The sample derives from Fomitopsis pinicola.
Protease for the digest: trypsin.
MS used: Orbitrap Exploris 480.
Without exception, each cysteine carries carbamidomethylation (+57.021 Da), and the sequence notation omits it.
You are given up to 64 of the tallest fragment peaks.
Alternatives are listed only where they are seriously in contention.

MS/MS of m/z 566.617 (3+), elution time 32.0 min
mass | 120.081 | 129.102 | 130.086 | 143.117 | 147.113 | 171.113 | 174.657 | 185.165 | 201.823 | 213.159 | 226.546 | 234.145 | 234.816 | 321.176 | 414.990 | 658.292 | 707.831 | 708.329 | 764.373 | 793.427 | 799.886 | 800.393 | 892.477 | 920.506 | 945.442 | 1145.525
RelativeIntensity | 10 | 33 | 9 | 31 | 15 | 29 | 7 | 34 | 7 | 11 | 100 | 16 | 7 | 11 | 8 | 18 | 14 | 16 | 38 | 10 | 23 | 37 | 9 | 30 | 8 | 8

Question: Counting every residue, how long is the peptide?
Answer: Number of residues: 16.

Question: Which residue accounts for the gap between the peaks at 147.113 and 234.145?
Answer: Difference 87.032, in line with serine (S) (residue mass 87.032).

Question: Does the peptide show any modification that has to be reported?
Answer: Modifications to report: none.

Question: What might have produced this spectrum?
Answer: VALVERDDFSSGTSSK
Posterior probability: 0.99
Other candidates: none found

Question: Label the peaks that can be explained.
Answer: y14(2+) 764.373, y15(2+) isotope 800.393, internal LV-28 185.165, y1-18 129.102, a2 143.117, b2 171.113, y15(2+) 799.886, y12(2+) 658.292, y13(2+) isotope 708.329, y2 234.145, y1 147.113, y13(2+) 707.831, y3 321.176, internal LV 213.159, imm(F) 120.081, y1-17 130.086